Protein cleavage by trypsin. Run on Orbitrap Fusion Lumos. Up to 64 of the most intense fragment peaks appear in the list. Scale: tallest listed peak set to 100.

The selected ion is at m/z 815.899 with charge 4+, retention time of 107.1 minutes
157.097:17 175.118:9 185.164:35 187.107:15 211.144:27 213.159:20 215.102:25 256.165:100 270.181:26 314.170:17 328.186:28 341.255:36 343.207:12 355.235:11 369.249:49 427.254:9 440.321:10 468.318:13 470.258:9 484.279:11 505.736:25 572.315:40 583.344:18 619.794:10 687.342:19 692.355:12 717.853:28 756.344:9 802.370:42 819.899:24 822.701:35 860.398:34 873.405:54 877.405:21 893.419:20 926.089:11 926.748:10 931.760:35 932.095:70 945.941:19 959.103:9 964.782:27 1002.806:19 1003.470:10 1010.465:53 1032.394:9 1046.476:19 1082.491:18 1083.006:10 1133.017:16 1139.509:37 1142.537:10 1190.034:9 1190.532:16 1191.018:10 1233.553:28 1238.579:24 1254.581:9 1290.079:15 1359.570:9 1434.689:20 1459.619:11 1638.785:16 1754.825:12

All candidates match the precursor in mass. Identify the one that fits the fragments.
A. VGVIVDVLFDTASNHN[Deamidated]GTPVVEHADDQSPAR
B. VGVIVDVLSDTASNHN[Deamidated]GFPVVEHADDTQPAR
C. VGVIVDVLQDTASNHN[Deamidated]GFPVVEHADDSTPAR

VGVIVDVLSDTASNHN[Deamidated]GFPVVEHADDTQPAR (B). The counts of b and y ions that match are 14 for A, 31 for B and 14 for C.

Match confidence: 98%
What each peak is:
mz,ion
157.097,b2
175.118,y1
185.164,internal VI-CO
187.107,internal VD-CO
213.159,internal VI
215.102,internal VD
256.165,b3
270.181,internal GVI
314.170,internal VDV
328.186,internal IVD
341.255,a4
343.207,y3
369.249,b4
427.254,internal VIVD
440.321,a5
468.318,b5
505.736,y9++
572.315,y5
583.344,b6
619.794,y11++
687.342,y6
717.853,y13++
802.370,y7
819.899,y15++
822.701,y23+++
860.398,y24+++
873.405,y8
877.405,y16++
893.419,y25+++
931.760,y26+++
932.095,y26+++ isotope
945.941,y17++
964.782,y27+++
1010.465,y9
1046.476,y19++
1139.509,y10
1190.034,y22++
1190.532,y22++ isotope
1233.553,y23++
1238.579,y11
1290.079,y24++
1434.689,y13
1638.785,y15